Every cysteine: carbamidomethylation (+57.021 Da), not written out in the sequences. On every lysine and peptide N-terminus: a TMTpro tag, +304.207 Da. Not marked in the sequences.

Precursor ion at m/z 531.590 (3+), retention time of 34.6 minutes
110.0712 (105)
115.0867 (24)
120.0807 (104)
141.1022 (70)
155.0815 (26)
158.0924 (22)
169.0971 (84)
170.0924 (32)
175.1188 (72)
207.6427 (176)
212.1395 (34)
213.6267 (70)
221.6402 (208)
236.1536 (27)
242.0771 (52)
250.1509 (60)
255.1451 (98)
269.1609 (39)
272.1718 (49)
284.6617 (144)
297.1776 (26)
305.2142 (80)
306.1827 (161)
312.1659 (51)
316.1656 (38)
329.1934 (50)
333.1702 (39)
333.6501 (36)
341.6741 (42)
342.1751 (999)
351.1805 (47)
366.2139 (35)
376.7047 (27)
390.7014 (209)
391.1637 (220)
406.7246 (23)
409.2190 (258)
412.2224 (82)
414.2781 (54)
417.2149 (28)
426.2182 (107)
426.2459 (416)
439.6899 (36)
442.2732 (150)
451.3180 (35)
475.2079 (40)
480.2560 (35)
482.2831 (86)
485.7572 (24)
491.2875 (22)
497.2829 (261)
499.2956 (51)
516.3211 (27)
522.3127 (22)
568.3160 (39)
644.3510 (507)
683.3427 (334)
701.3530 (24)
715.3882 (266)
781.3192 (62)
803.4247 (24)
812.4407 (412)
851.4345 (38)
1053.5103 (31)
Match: HGS(+79.97)DPAFAPGPR
How sure: secure, 99%
Elemental formula: C61[13C]7H103N18[15N]2O22P; Calculated monoisotopic mass: 1591.7469 Da; Explained intensity: 84%; Cleavages seen: 11 of 11; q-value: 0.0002; Species: Homo sapiens; Measured neutral mass: 1591.748 Da; Residues whose order the peaks leave open: none
Ions assigned: {"H immonium": 110.0712, "F immonium": 120.0807, "internal PA-CO": 141.1022, "internal PG": 155.0815, "y1-NH3": 158.0924, "internal PA": 169.0971, "y1": 175.1188, "y4++": 213.6267, "b1++": 221.6402, "b2++": 250.1509, "y2-NH3": 255.1451, "y2": 272.1718, "b3-H3PO4++": 284.6617, "tag ion": 305.2142, "y3-NH3": 312.1659, "internal PAF": 316.1656, "y3": 329.1934, "b3++": 333.6501, "b4-H3PO4++": 342.1751, "b5-H3PO4++": 390.7014, "b4++": 391.1637, "y8++": 406.7246, "y4-NH3": 409.2190, "a1": 414.2781, "b6-H3PO4++": 426.2182, "y4": 426.2459, "b5++": 439.6899, "b1": 442.2732, "b6++": 475.2079, "y5-NH3": 480.2560, "y5": 497.2829, "b2": 499.2956, "b3-H3PO4": 568.3160, "y6": 644.3510, "b4-H3PO4": 683.3427, "y7": 715.3882, "b4": 781.3192, "y8": 812.4407, "b6-H3PO4": 851.4345, "y11-H3PO4": 1053.5103}

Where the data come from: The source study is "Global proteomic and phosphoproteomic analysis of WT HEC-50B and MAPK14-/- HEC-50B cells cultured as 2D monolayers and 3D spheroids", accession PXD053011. Sample organism: Homo sapiens. Conditions of this sample: strain: HEC-50B; material: cells; time: 12 days culture; extract: phosphopeptides (Fe-NTA enrichment); mixed conditions: wild type and MAPK14 knockout, 2D monolayer and 3D spheroid; fraction: 1. Digestion was done with trypsin. Fragment spectra were generated by HCD and measured on Orbitrap Exploris 480.